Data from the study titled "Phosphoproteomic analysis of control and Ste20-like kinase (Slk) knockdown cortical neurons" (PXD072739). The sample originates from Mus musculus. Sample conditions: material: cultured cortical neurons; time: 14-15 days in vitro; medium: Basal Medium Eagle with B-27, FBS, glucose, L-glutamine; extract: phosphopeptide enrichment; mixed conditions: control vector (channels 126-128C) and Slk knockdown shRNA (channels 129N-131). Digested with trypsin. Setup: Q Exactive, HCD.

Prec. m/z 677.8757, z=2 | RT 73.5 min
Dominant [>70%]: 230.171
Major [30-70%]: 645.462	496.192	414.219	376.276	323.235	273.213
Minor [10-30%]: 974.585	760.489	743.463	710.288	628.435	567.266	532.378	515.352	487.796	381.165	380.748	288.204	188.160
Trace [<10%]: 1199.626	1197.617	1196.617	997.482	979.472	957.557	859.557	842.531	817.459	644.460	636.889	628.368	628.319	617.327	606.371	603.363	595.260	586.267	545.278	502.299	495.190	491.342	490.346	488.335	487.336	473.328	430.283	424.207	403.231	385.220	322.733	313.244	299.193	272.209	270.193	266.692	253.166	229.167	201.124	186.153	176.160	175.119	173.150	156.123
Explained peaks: 376.276 y1 +K(tmt); 532.378 y2 +R; 645.462 y3 +I; 760.489 y4 +D; 380.748 y4²⁺; 859.557 y5 +V; 430.283 y5²⁺; 974.585 y6 +D; 487.796 y6²⁺; 381.165 b1 +(tmt)-C(triox); 496.192 b2 +D; 595.260 b3 +V; 710.288 b4 +D; 979.472 b6 +IR; 515.352 y2-NH3; 628.435 y3-NH3; 743.463 y4-NH3; 842.531 y5-NH3; 957.557 y6-NH3; 567.266 a3; 270.193 int. IR; 385.220 int. DIR; 230.171 whole tag
Top candidate: (tmt)-C(triox)DVDIRK(tmt) (prob. 90%)
Calculated monoisotopic mass: 1353.7328 Da; Intensity explained: 58%; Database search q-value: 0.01